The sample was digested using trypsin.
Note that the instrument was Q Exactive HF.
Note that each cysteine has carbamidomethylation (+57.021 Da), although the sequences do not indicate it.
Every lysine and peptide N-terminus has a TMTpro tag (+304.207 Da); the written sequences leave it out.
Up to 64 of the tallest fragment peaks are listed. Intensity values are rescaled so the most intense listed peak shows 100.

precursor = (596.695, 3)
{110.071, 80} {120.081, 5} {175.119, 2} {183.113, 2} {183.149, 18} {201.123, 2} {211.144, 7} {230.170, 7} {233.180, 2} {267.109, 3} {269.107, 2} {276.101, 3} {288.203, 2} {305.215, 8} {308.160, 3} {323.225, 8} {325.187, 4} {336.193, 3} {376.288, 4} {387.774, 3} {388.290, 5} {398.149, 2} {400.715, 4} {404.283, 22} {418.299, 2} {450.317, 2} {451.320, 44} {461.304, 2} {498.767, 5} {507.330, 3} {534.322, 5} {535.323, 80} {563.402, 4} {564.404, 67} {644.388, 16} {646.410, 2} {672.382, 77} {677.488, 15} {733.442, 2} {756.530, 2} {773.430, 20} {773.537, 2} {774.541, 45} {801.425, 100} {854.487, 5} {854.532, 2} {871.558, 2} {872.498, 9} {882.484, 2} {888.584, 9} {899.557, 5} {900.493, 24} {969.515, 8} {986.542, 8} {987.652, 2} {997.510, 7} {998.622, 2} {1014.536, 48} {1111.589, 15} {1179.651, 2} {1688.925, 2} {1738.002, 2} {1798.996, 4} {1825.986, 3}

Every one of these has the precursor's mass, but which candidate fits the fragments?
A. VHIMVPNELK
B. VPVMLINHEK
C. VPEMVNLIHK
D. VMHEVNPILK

D, which is VMHEVNPILK. b and y ions matched to peaks: 3 for A, 2 for B, 2 for C and 14 for D.

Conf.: very high
Explained peaks:
b4 801.425
immonium H 110.071
b2 535.323
b3 672.382
y2 564.404
b6 1014.536
y4 774.541
y1 451.320
b5 900.493
b1 404.283
a4 773.430
internal PI-CO 183.149
a3 644.388
b7 1111.589
y3 677.488
a5 872.498
y5 888.584
a6 986.542
tag ion 305.215
internal PI 211.144
b6-NH3 997.510
b6-H2O^2 498.767
a1 376.288
internal NPI 325.187
y4^2 387.774
internal HE 267.109
a2 507.330
internal MH 269.107
y6 987.652
internal MHE 398.149
b5-H2O 882.484
y5-NH3 871.558
y4-H2O 756.530